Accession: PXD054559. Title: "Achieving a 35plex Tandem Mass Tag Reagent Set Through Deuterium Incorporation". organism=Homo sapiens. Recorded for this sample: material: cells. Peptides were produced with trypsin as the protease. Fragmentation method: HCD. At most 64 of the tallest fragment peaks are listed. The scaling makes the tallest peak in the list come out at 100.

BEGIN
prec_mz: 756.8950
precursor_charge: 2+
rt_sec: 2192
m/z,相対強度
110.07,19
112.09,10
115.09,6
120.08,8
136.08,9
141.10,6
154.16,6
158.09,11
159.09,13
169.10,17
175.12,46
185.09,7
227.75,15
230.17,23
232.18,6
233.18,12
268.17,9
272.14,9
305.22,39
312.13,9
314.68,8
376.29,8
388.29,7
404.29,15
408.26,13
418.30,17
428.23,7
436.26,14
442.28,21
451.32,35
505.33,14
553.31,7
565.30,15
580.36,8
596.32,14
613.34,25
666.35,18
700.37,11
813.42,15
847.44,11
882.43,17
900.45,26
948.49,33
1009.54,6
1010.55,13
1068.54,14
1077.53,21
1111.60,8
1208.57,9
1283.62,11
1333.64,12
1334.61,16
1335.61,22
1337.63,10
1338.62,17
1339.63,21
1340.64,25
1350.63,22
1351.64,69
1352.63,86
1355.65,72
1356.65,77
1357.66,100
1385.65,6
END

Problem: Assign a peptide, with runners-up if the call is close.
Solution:
1. (tmtpro)-METFSPAVGNR | almost certain, 99%

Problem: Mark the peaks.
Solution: 112.09: Imm-R-NH3, 120.08: Imm-F, 158.09: y(1)-NH3, 175.12: y(1), 268.17: int PAV, 272.14: y(2)-NH3, 305.22: intact tag, 408.26: a(1), 428.23: y(4)-NH3, 436.26: b(1), 565.30: b(2), 596.32: y(6)-NH3, 613.34: y(6), 666.35: b(3), 700.37: y(7), 813.42: b(4), 847.44: y(8), 882.43: b(5)-H2O, 900.45: b(5), 948.49: y(9), 1068.54: b(7), 1077.53: y(10)